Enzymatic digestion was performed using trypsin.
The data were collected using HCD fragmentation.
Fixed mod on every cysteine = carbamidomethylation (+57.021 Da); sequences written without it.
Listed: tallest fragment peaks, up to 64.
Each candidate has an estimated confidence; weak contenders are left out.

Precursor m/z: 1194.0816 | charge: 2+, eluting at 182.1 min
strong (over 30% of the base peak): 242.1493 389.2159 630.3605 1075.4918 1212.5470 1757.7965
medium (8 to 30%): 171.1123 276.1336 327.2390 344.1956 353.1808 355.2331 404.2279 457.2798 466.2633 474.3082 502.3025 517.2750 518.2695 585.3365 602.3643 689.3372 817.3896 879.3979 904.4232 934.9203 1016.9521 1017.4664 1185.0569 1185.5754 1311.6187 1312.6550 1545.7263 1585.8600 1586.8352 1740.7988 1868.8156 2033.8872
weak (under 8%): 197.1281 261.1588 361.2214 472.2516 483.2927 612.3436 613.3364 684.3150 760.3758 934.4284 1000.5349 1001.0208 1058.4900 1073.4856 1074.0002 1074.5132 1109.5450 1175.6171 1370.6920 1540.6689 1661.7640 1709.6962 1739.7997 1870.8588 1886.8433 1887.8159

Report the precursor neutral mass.
Taking the proton mass 1.00728 off the m/z and then multiplying by 2 gives 2386.149 Da.

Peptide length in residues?
Number of residues: 23.

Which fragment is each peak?
y_3 +WAK (404.2279), y_4 +N (518.2695), y_6 +GN (689.3372), y_7 +A (760.3758), y_8 +G (817.3896), y_9 +S (904.4232), y_11 +GN (1075.4918), y_12 +H (1212.5470), y_13 +V (1311.6187), y_15 +SF (1545.7263), y_17 +PD (1757.7965), y_17²⁺ (879.3979), y_19²⁺ +FQ (1016.9521), b_2 +LG (171.1123), b_3 +A (242.1493), b_4 +L (355.2331), b_5 +F (502.3025), b_6 +Q (630.3605), b_11 (1175.6171), b_12 +H (1312.6550), y_17-H2O (1739.7997), y_18-NH3 (1868.8156), y_18-H2O²⁺ (934.4284), y_18-NH3²⁺ (934.9203), b_6-H2O (612.3436), b_6-NH3 (613.3364), a_4 (327.2390), a_5 (474.3082), a_6 (602.3643), parent-H2O²⁺ (1185.0569), parent-NH3²⁺ (1185.5754), internal-LF (261.1588), internal-FQ (276.1336), internal-LFQ (389.2159)

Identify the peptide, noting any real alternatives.
#1 LGALFQPDSFVHGNSGAGNNWAK (confidence 99%)

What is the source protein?
Tubulin beta-1 chain (TUBB1, Q9H4B7), residues 81 to 103.

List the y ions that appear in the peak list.
y3, y4, y6, y7, y8, y9, y11, y12, y13, y15, y17 and y19.

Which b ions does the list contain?
b2, b3, b4, b5, b6, b11 and b12.

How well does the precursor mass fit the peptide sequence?
Referenced to the computed m/z of 1194.0800, the error is +1.3 ppm.